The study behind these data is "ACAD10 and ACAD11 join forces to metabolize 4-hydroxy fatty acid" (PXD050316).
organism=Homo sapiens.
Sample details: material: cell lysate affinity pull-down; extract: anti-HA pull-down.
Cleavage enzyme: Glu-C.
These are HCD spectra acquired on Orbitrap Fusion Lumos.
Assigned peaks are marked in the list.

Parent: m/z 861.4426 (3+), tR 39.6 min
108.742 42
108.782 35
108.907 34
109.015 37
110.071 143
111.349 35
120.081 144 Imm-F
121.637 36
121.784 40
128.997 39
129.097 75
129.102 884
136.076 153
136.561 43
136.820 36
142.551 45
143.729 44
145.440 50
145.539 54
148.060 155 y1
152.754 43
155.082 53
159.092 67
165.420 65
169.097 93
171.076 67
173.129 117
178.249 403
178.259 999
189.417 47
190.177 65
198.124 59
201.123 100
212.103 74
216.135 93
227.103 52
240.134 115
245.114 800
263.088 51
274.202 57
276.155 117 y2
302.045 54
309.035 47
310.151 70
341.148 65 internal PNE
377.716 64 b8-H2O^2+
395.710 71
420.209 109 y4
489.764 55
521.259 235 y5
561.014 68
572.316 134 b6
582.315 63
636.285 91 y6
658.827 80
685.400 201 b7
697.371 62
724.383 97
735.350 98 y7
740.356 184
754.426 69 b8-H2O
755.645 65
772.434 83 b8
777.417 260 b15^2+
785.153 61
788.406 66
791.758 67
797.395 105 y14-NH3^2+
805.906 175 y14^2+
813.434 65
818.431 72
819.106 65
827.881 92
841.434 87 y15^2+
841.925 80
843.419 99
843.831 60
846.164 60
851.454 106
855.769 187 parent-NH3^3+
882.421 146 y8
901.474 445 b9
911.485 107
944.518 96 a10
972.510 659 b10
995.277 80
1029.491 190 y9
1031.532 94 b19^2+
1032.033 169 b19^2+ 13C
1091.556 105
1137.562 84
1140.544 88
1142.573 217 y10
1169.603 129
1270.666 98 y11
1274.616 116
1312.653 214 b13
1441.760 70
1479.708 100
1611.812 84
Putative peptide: RTSGGLLSEAPNEKLFFVDTGSKE (0.99)
Modifications: none
Mass error: +1.4 ppm
Explained intensity: 37%
Cleavages seen: 15 of 23
Source protein: Ribosome biogenesis protein NOP53 (NOP53, Q9NZM5)
Residues: 72-95
Species: Homo sapiens
Neutral mass: 2581.306 Da